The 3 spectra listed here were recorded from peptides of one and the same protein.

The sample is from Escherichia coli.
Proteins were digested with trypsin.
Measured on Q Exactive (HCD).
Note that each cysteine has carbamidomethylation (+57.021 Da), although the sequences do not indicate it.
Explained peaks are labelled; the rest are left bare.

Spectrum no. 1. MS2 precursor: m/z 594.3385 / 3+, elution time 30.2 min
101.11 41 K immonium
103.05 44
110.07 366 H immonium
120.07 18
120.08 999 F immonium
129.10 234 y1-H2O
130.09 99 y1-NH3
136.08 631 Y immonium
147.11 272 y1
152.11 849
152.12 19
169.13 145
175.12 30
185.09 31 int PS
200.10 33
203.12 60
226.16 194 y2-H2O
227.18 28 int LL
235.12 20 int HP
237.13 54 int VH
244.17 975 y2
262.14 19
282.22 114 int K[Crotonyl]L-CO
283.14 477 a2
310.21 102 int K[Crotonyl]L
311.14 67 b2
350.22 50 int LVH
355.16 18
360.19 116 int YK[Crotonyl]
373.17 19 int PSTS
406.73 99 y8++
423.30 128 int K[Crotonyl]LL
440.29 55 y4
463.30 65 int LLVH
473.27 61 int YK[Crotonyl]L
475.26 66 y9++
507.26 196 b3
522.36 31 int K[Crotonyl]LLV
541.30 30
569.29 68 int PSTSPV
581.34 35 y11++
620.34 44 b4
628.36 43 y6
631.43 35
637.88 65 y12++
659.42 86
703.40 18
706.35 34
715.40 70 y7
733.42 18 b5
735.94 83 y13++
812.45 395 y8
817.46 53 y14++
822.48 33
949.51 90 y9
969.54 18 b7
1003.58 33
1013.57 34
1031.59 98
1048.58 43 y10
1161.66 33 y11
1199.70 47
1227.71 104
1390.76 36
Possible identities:
1. FYK[Crotonyl]LLVHPSTSPVPK, fairly high

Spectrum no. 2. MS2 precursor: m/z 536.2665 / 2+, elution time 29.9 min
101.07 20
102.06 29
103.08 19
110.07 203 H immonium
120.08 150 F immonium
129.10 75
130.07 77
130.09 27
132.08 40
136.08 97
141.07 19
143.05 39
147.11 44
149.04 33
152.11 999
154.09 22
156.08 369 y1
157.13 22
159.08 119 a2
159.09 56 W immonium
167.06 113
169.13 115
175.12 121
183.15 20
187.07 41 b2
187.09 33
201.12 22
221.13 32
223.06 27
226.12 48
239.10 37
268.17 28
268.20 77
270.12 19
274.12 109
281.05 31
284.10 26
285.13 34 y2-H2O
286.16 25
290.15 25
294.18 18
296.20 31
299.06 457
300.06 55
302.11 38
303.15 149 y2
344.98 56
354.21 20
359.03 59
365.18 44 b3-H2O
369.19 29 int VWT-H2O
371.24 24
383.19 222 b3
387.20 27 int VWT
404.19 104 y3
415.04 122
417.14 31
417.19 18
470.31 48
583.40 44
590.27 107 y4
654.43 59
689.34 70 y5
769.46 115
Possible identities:
1. DAK[Crotonyl]VWTFH, fairly high

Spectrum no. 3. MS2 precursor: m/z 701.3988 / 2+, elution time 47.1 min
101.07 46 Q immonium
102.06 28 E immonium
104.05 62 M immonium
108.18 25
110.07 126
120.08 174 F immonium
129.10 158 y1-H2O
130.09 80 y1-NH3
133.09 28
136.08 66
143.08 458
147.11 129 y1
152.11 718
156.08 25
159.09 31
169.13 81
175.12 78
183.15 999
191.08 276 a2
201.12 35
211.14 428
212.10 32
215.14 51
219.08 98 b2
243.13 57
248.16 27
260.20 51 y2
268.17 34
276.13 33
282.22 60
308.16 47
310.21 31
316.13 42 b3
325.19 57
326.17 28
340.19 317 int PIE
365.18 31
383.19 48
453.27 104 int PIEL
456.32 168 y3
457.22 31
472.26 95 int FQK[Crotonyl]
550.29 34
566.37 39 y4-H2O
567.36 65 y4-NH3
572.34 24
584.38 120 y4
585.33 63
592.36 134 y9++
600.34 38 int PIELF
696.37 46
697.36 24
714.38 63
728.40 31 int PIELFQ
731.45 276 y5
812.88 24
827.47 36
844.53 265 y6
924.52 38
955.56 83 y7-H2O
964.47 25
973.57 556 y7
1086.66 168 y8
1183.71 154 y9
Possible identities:
1. SMPIELFQK[Crotonyl]LK, fairly high

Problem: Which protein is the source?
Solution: Periplasmic oligopeptide-binding protein OppA (oppA, P23843).

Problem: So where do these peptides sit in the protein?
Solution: DAKVWTFH (94-101), FYKLLVHPSTSPVPK (181-195), SMPIELFQKLK (273-283).

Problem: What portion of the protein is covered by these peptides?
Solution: They cover 6% of the protein, 34 of its 543 residues.